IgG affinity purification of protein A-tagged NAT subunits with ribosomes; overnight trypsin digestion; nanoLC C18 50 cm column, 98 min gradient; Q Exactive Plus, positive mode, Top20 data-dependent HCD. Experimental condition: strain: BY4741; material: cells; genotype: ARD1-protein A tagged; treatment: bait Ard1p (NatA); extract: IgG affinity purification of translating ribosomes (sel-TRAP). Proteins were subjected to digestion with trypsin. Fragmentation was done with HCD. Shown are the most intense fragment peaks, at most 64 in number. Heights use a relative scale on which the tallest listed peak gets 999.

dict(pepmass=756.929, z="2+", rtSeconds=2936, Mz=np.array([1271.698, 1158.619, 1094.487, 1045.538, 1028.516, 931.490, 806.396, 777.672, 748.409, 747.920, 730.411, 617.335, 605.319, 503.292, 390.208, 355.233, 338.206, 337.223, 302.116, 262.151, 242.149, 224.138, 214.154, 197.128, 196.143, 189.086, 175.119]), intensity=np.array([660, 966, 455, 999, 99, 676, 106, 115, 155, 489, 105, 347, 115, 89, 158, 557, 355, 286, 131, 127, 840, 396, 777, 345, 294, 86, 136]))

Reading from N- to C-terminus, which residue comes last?
R, that is, arginine.

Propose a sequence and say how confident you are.
QLILNSNINLQSR, almost certain

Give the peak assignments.
y1 = 175.119, y2 = 262.151, y3 = 390.208, y4 = 503.292, y5 = 617.335, y6 = 730.411, y8 = 931.490, y9 = 1045.538, y10 = 1158.619, y11 = 1271.698, b2 = 242.149, b3 = 355.233, y9-NH3 = 1028.516, b2-H2O = 224.138, b3-H2O = 337.223, b3-NH3 = 338.206, a2 = 214.154, parent-H2O++ = 747.920, parent-NH3++ = 748.409

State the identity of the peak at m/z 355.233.
The signal at m/z 355.233 corresponds to b3, namely the first 3 residues (QLI), charge 1+.

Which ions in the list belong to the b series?
b2 and b3.

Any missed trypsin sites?
The peptide contains none.